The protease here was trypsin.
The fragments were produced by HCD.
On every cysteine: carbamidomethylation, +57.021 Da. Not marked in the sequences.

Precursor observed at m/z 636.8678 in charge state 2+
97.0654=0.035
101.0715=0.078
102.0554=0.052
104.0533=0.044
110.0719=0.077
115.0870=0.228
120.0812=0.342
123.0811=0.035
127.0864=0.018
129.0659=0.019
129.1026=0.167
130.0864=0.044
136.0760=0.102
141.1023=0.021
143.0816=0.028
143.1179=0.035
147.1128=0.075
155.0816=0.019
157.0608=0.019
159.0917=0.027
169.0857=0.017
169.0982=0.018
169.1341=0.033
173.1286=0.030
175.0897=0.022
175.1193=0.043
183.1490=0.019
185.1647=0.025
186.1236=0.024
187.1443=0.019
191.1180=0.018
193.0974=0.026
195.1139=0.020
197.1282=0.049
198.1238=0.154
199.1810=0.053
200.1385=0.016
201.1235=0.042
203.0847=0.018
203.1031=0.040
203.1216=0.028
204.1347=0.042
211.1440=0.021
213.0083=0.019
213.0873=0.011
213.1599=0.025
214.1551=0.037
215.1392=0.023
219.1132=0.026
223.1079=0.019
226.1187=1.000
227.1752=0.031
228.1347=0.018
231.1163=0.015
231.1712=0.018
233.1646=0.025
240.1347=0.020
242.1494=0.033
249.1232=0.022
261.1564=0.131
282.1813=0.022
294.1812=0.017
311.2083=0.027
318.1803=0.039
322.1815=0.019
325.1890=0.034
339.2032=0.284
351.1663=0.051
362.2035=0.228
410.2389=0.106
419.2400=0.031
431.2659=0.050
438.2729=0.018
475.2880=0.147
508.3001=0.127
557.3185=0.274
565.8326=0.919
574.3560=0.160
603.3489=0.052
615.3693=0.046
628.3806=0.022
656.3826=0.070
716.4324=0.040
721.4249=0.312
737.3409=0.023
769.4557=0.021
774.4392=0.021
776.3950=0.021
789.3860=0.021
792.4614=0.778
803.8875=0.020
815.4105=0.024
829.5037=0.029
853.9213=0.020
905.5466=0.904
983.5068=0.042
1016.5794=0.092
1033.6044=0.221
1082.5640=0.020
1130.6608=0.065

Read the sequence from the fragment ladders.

The precursor ion (m/z 636.8678, charge 2+) has a neutral mass of 1271.721 Da.

y series, C-terminal end first, starting from the mass of water plus a proton (19.018):
y1 147.1128: +128.0950 = K
y2 204.1347: +57.0219 = G
y3 261.1564: +57.0217 = G
y4 362.2035: +101.0471 = T
y5 475.2880: +113.0845 = L/I
y6 574.3560: +99.0680 = V
y7 721.4249: +147.0689 = F
y8 792.4614: +71.0365 = A
y9 905.5466: +113.0852 = L/I
y10 1033.6044: +128.0578 = Q
y11 1130.6608: +97.0564 = P
Gap between the last y ion and the whole peptide (MH+): 142.07 = perhaps A + A

The b ions, taken from the N-terminus, build up from a proton (1.007):
b 143.0816: +142.0743 = perhaps A + A
b 240.1347: +97.0531 = P

From these steps alone: [142.0743 Da]PQLAFVLTGGK. I and L are not distinguished.

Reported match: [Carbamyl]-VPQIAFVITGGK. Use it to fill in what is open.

[Carbamyl]-V accounts for the 142.0743 gap (calc. 142.074).
Total: 1271.724 Da calculated, 1271.721 Da from the precursor.

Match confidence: 0.99
Peak annotations:
* 226.12 = internal PQ
* 565.83 = y11²⁺
* 905.55 = y9
* 792.46 = y8
* 120.08 = imm F
* 721.42 = y7
* 339.20 = internal PQI
* 115.09 = a1
* 362.20 = y4
* 1033.60 = y10
* 129.10 = y1-H2O
* 574.36 = y6
* 198.12 = internal PQ-CO
* 475.29 = y5
* 261.16 = y3
* 508.30 = y10-H2O²⁺
* 410.24 = internal PQIA
* 1016.58 = y10-NH3
* 101.07 = imm Q
* 147.11 = y1
* 1130.66 = y11
* 351.17 = b3-NH3
* 431.27 = internal IAFV
* 197.13 = internal IT-H2O
* 130.09 = y1-NH3
* 204.13 = y2
* 318.18 = internal AFV
* 214.16 = internal QI-CO
* 242.15 = internal QI
* 143.08 = b1
* 219.11 = internal AF
* 213.16 = internal VI
* 185.16 = internal VI-CO
* 186.12 = y2-H2O
* 215.14 = internal IT
* 240.13 = b2
* 187.14 = internal IT-CO
* 191.12 = internal AF-CO